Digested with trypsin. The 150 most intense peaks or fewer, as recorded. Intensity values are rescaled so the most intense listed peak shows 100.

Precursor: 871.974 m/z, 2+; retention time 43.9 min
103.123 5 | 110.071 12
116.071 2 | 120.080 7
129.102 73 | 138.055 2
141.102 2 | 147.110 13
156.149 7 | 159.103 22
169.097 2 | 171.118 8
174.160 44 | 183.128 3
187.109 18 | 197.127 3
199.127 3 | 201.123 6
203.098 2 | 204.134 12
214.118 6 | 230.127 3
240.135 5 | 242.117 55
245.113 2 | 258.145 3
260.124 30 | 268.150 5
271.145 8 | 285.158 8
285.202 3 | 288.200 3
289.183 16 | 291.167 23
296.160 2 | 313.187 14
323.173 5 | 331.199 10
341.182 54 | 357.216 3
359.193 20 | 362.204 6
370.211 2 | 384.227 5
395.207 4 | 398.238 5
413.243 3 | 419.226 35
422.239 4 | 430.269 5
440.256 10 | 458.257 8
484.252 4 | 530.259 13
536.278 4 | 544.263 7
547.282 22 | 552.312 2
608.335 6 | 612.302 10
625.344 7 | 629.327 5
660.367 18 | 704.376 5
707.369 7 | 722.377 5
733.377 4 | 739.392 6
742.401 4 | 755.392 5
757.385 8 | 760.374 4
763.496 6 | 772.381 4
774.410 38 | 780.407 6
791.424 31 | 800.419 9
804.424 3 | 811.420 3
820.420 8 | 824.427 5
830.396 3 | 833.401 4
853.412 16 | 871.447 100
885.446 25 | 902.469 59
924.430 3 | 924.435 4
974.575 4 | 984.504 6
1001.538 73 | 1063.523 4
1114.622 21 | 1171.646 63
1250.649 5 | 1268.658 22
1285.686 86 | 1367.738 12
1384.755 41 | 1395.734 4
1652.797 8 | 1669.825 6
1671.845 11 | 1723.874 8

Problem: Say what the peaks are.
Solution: 204.134 y2 +GK; 291.167 y3 +S; 362.204 y4 +A; 419.226 y5 +G; 547.282 y6 +Q; 660.367 y7 +L; 774.410 y8 +N; 902.469 y9 +Q; 1001.538 y10 +V; 1114.622 y11 +L; 1171.646 y12 +G; 1285.686 y13 +N; 1384.755 y14 +V; 260.124 b3 +TAS; 359.193 b4 +V; 458.257 b5 +V; 629.327 b7 +NG; 129.102 y1-H2O; 187.109 y2-NH3; 530.259 y6-NH3; 757.385 y8-NH3; 885.446 y9-NH3; 984.504 y10-NH3; 1268.658 y13-NH3; 1367.738 y14-NH3; 341.182 b4-H2O; 612.302 b7-NH3; 331.199 a4; 430.269 a5; 214.118 int VN; 240.135 int ASV-H2O; 258.145 int ASV; 285.158 int NGL; 313.187 int VVN; 357.216 int ASVV; 370.211 int VVNG; 384.227 int VNGL; 398.238 int GLVQ; 484.252 int QNLQ

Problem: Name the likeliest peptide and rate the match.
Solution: TASVVNGLVQNLQGASGK
Posterior probability: 99%

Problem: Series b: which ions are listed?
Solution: b3, b4, b5 and b7.

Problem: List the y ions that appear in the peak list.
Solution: y2, y3, y4, y5, y6, y7, y8, y9, y10, y11, y12, y13 and y14.

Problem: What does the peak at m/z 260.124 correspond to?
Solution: The ion observed at m/z 260.124 is b3. It represents the first 3 residues (TAS), charge 1+.

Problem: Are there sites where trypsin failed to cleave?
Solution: No missed cleavages.